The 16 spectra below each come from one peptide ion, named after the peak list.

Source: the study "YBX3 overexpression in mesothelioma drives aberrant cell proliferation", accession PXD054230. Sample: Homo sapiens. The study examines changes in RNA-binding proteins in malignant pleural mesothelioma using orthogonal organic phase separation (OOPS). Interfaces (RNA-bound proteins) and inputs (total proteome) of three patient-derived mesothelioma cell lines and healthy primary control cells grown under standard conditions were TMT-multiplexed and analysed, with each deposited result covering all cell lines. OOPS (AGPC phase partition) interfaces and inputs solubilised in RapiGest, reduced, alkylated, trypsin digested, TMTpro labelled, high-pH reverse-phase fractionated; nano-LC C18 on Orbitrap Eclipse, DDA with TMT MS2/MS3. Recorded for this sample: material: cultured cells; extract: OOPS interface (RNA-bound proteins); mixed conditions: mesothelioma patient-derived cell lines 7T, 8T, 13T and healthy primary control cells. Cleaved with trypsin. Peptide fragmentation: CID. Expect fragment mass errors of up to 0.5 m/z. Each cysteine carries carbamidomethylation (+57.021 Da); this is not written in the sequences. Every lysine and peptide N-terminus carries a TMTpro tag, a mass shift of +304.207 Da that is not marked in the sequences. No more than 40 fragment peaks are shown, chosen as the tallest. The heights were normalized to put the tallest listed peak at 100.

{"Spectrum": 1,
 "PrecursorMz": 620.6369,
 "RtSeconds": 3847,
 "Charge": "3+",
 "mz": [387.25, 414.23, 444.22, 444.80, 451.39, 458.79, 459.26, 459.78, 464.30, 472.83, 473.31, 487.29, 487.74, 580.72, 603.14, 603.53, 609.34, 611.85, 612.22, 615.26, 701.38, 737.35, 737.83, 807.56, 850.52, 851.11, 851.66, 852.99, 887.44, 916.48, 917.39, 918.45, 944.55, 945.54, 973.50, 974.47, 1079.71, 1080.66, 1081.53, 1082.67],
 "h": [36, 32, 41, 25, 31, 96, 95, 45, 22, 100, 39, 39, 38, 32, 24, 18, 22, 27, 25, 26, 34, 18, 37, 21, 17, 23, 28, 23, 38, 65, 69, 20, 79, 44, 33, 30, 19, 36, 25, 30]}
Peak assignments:
387.25 y3
458.79 y8++
472.83 b7++
487.29 y9++
580.72 y10++
701.38 b5 or y13++
737.83 b12++
887.44 b6
916.48 y8
944.55 b7
945.54 b7 isotope
973.50 y9
Suggested sequence: GPAGNWGPPGDYPDR (prob. 90%)
Precursor mass error: -1.8 ppm | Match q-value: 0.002 | Taxon: Homo sapiens | Stretches of unproven order: G1-N5, P8-Y12, P13-R15

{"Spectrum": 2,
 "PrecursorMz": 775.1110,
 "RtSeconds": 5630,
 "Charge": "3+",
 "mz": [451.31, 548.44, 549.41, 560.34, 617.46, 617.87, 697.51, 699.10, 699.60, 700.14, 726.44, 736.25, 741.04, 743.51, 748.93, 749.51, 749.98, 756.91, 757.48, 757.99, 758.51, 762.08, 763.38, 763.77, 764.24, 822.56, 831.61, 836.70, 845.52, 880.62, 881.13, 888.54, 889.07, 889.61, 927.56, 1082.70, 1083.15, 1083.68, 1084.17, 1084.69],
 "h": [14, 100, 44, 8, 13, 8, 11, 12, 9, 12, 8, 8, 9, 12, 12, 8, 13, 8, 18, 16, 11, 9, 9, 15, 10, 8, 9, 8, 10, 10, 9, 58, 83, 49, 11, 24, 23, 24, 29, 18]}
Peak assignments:
451.31 y1
548.44 y2
549.41 y2 isotope
560.34 b4++
617.46 b5++
699.10 b6++
736.25 y9-NH3++
749.51 b7++
836.70 b2
888.54 b9++
927.56 y5
Suggested sequence: VKPWNYTYDPK (prob. 99%)
Precursor mass error: -3.5 ppm | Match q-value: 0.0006 | Taxon: Homo sapiens | Stretches of unproven order: V1-K2, P3-W4, Y8-D9

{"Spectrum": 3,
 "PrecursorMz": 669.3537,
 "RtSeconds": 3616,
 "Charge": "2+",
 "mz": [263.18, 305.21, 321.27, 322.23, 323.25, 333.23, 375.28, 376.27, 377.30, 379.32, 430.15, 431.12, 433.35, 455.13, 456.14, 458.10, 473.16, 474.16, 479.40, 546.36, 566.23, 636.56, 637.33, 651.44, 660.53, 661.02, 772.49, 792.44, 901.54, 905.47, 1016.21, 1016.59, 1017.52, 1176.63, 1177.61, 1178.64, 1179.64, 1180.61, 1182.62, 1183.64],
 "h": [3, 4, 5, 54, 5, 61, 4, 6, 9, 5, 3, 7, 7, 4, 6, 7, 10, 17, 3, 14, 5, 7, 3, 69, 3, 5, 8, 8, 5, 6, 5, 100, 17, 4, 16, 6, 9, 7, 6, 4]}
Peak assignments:
305.21 y2-NH3
322.23 y2
433.35 b1
546.36 b2
566.23 y4
660.53 precursor-H2O++
772.49 b4
792.44 y6
901.54 b5
905.47 y7
1016.59 b6
1017.52 b6 isotope
Suggested sequence: QLPEEDFR (prob. 98%)
Precursor mass error: -1.4 ppm | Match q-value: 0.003 | Taxon: Homo sapiens | Stretches of unproven order: P3-E4, F7-R8

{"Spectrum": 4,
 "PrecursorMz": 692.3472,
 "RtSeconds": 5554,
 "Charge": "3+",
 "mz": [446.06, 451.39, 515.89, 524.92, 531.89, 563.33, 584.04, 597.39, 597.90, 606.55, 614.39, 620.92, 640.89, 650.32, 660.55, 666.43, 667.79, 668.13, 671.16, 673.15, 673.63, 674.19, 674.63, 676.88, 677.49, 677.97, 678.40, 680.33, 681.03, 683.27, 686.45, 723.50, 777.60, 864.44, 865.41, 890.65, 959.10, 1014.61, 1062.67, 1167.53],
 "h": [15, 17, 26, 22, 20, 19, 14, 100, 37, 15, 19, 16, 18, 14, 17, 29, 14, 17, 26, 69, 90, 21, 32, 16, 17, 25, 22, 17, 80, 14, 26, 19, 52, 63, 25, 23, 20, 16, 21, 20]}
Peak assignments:
515.89 b7-H2O++
524.92 b7++
563.33 y4
597.39 b8-H2O++
606.55 b8++
640.89 y10-H2O++
660.55 b3-H2O
678.40 y5 or b3
686.45 precursor-H2O+++
777.60 b4
864.44 y6
865.41 y6 isotope
890.65 b5
1167.53 y9-H2O
Suggested sequence: IYPVLGTYWDNCNR (prob. 90%)
Precursor mass error: -3.3 ppm | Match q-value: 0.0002 | Taxon: Homo sapiens | Stretches of unproven order: I1-V4, G6-T7, W9-D10, N11-R14

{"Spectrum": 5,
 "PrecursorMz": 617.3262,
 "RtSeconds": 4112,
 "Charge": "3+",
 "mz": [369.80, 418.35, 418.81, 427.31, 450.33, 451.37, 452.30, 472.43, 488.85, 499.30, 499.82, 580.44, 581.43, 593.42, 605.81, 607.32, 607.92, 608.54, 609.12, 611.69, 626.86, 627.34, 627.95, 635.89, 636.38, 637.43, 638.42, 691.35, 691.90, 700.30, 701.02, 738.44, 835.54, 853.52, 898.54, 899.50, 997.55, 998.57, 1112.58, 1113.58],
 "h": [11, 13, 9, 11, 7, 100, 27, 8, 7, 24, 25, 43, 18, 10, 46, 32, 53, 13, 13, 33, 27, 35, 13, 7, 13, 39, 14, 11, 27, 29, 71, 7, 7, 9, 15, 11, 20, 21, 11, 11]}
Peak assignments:
369.80 y4++
418.35 y5-H2O++
427.31 y5++
451.37 y1
452.30 y1 isotope
499.30 b6++
580.44 y2
581.43 y2 isotope
607.32 b8++
611.69 precursor-H2O+++
626.86 b9-H2O++
635.89 b9++
637.43 y3
638.42 y3 isotope
691.35 b10-H2O++
700.30 b10++
738.44 y4
835.54 y5-H2O
853.52 y5
898.54 b5
997.55 b6
1112.58 b7
Suggested sequence: SLYDDVDTGEK (prob. 99%)
Precursor mass error: -1.9 ppm | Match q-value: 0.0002 | Taxon: Homo sapiens | Stretches of unproven order: S1-D5

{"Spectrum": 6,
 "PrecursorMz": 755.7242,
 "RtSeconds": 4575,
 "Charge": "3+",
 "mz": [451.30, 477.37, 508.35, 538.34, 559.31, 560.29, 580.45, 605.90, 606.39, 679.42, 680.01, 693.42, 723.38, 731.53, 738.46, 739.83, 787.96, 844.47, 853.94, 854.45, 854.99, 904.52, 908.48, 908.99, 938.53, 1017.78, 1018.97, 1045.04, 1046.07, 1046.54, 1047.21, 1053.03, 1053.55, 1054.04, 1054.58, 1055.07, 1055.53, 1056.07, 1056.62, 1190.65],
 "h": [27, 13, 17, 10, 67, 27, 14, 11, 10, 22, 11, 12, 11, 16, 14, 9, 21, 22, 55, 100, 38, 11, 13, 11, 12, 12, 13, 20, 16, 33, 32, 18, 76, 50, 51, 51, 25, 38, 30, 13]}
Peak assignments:
477.37 b3++
559.31 y5
560.29 y5 isotope
605.90 b5++
679.42 b6++
723.38 b7++
853.94 b9++
904.52 b10++
908.48 y8
Suggested sequence: KSEQEFSFDTPADR (prob. 99%)
Precursor mass error: -2.8 ppm | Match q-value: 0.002 | Taxon: Homo sapiens | Stretches of unproven order: K1-E3, Q4-E5, F8-D9, P11-R14

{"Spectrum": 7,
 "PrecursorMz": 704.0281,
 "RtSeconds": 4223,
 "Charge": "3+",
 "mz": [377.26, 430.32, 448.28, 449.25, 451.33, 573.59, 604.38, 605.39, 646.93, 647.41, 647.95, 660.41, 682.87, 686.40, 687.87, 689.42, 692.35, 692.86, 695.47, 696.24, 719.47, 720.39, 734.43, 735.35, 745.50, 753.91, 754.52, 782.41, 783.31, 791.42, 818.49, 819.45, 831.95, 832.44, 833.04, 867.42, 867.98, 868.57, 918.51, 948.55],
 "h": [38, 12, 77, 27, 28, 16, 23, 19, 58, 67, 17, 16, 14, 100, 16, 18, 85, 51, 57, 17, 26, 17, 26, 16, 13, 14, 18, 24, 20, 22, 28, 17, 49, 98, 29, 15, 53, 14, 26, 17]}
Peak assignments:
377.26 y3
448.28 y4
449.25 y4 isotope
604.38 y6
646.93 b10++
660.41 y12++
719.47 y7
734.43 b5
782.41 b13++
791.42 b6
818.49 y8
819.45 y8 isotope
831.95 b14++
867.42 b15++
Suggested sequence: AAGTEGPFQEVDGVATTR (prob. 99%)
Precursor mass error: -1.8 ppm | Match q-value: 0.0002 | Taxon: Homo sapiens | Stretches of unproven order: A1-E5, P7-E10, T16-R18

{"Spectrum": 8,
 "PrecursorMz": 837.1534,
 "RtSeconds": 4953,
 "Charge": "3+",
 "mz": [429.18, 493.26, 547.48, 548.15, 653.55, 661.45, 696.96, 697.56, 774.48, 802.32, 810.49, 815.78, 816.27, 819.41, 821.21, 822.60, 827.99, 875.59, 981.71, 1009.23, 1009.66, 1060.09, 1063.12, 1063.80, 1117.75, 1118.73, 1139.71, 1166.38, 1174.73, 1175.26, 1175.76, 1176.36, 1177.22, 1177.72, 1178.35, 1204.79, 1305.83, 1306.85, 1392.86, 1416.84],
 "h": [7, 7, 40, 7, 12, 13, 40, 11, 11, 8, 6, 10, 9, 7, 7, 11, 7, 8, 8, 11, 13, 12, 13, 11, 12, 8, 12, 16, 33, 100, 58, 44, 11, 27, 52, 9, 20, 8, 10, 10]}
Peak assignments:
493.26 b2
547.48 y6++
653.55 y8++
661.45 b4
696.96 y9++
774.48 b5
875.59 b6
981.71 b13++
1009.23 y15++
1060.09 y16++
1063.12 b14++
1117.75 b8
1118.73 b8 isotope
1204.79 b9
1305.83 y8
1306.85 y8 isotope
1392.86 y9
1416.84 b11
Suggested sequence: STPAITLESPDIKYPLR (prob. 99%)
Precursor mass error: -2.6 ppm | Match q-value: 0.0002 | Taxon: Homo sapiens | Stretches of unproven order: P3-A4, L7-E8, P10-D11, I12-K13, P15-R17

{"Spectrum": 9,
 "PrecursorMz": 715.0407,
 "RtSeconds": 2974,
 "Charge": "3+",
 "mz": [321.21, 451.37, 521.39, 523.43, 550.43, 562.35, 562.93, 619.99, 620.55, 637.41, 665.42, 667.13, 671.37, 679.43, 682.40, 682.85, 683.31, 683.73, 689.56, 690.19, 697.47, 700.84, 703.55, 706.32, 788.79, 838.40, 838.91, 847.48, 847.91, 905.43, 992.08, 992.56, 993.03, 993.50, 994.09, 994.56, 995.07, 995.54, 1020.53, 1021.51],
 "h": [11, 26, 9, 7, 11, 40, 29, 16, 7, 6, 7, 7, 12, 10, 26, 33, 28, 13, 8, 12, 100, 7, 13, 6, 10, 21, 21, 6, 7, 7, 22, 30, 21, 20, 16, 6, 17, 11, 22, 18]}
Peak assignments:
451.37 y1
550.43 y2
562.35 a3 or y7++
619.99 y8++
690.19 b10++
905.43 b6
1020.53 b7
1021.51 b7 isotope
Suggested sequence: STPAEDDSRDSQVK (prob. 90%)
Precursor mass error: -2.2 ppm | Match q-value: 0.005 | Taxon: Homo sapiens | Stretches of unproven order: S1-D6, S8-D10, S11-Q12

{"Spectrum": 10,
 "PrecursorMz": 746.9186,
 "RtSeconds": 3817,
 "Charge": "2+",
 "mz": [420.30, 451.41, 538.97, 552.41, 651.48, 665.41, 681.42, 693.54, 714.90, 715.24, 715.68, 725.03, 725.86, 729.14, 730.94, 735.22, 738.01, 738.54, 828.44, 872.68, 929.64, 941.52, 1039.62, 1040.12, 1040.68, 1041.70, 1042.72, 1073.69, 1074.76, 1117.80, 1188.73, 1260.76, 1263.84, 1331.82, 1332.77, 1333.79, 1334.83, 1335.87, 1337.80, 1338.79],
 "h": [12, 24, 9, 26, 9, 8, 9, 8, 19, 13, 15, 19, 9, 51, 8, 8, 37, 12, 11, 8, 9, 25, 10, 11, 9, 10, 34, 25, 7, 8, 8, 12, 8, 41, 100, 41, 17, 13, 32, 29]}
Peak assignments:
420.30 b1
451.41 y1
552.41 y2
665.41 y3
681.42 b3
738.01 precursor-H2O++
828.44 b4
941.52 b5
1042.72 b6
1073.69 y6
1074.76 y6 isotope
Suggested sequence: DCTFITK (prob. 98%)
Precursor mass error: -1.7 ppm | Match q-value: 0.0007 | Taxon: Homo sapiens | Stretches of unproven order: C2-T3

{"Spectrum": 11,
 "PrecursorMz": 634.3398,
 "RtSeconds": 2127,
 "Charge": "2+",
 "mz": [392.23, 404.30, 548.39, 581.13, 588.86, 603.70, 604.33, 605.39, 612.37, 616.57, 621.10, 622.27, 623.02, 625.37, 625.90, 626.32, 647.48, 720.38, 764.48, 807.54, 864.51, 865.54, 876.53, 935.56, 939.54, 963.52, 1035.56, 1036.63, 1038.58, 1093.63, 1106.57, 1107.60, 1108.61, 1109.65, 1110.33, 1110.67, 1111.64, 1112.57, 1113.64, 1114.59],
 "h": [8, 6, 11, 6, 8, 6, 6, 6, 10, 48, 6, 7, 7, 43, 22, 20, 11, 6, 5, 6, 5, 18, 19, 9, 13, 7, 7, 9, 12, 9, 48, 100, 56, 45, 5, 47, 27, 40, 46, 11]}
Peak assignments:
392.23 b1
548.39 b3
604.33 y5-NH3
625.37 precursor-H2O++
647.48 b4
720.38 y6
807.54 b5
876.53 y8
935.56 b6
1036.63 b7
1093.63 b8
Suggested sequence: SGVVCQTGR (prob. 99%)
Precursor mass error: -1.9 ppm | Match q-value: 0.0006 | Taxon: Homo sapiens | Stretches of unproven order: G2-V3

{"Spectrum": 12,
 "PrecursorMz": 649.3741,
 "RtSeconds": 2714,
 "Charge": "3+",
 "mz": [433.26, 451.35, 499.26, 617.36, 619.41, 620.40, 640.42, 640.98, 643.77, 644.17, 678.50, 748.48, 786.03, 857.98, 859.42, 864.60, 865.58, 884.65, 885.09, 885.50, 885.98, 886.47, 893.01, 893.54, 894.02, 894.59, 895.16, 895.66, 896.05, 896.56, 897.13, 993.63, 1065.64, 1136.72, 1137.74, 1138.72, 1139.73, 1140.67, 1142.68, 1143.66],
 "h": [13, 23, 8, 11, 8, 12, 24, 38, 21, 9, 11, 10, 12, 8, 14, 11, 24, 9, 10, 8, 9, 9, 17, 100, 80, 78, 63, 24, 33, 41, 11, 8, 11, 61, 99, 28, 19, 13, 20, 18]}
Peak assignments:
451.35 y1
643.77 precursor-H2O+++
748.48 b8++
786.03 y8++
865.58 y2-H2O
Suggested sequence: ASENNENKK (prob. 90%)
Precursor mass error: -2.3 ppm | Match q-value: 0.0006 | Taxon: Homo sapiens | Stretches of unproven order: S2-K8

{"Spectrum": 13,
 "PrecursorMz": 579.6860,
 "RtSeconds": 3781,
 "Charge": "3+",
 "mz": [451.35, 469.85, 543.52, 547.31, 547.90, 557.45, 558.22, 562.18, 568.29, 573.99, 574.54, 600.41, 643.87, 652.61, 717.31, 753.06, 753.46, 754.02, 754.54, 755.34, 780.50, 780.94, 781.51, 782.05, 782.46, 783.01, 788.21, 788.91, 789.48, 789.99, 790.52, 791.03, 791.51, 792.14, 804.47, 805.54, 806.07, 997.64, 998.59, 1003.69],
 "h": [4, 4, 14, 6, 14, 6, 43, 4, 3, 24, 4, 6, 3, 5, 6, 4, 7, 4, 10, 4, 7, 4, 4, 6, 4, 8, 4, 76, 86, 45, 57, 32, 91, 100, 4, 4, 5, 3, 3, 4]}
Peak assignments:
451.35 y1
469.85 b4++
543.52 b5++
573.99 precursor-H2O+++
600.41 b6++
643.87 b7++
Suggested sequence: GKSGFNSK (prob. 90%)
Precursor mass error: -2.3 ppm | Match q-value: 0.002 | Stretches of unproven order: G1-G4

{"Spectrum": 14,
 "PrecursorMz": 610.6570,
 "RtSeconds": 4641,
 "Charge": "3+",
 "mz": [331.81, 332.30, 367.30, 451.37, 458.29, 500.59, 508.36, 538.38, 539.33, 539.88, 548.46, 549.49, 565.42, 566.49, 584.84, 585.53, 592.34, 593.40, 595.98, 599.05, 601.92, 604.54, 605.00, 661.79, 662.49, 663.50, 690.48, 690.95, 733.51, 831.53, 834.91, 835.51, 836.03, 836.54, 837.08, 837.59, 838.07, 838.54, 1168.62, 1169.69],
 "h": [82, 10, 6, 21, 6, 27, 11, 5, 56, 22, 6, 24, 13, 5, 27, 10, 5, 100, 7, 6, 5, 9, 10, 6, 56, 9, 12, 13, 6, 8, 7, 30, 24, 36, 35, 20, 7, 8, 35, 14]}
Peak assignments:
331.81 y4++
367.30 y5++
451.37 y1
508.36 y2
548.46 y3-NH3
549.49 b6++
565.42 y3
566.49 y3 isotope
584.84 b7++
605.00 precursor-H2O+++
661.79 b9++
662.49 y4
663.50 y4 isotope
690.48 b10++
733.51 y5
1168.62 b7
1169.69 b7 isotope
Suggested sequence: ILDMCCAPGGK (prob. 99%)
Precursor mass error: -0.2 ppm | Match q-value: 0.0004 | Taxon: Homo sapiens | Stretches of unproven order: I1-C6

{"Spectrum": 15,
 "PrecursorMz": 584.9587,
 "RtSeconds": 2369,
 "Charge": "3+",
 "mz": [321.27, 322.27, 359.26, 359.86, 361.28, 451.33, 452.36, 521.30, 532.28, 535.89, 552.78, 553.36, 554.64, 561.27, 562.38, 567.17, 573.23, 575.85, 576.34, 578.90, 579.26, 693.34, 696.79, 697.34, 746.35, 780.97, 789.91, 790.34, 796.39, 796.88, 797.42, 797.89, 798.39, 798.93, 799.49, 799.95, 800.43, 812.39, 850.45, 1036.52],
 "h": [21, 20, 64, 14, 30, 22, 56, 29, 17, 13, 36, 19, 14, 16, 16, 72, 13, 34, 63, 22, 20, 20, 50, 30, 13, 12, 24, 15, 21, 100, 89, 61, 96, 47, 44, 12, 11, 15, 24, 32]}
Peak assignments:
359.26 y6++
361.28 y3
452.36 y8++
561.27 y5
579.26 precursor-H2O+++
693.34 a4
696.79 b10++ or y12++
746.35 b11++
780.97 b12-H2O++
789.91 b12++
850.45 b5
1036.52 b7
Suggested sequence: GCQAEADRAEVSR (prob. 98%)
Precursor mass error: -0.2 ppm | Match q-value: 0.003 | Taxon: Homo sapiens | Stretches of unproven order: G1-E5, A6-D7, A9-E10

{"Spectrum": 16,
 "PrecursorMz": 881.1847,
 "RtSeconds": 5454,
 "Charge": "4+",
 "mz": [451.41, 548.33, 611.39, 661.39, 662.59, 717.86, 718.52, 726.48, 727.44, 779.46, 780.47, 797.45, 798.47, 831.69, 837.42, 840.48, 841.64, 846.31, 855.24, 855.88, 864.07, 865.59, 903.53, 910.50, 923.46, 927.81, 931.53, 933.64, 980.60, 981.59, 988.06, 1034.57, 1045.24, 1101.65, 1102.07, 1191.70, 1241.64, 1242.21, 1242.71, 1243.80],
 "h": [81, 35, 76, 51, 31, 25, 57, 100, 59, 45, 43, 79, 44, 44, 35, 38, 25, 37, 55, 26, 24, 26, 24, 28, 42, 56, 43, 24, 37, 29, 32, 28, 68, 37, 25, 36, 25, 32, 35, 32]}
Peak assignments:
451.41 y1
611.39 y2
717.86 b12++
726.48 y3
727.44 y3 isotope
779.46 b5
797.45 y4
798.47 y4 isotope
910.50 y5
923.46 b7
980.60 b8
981.59 b8 isotope
Suggested sequence: AAFGQGSGPIMLDEVQCTGTEASLADCK (prob. 90%)
Precursor mass error: -1.0 ppm | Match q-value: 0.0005 | Taxon: Homo sapiens | Stretches of unproven order: A1-Q5, G6-S7, P9-L12, D13-S23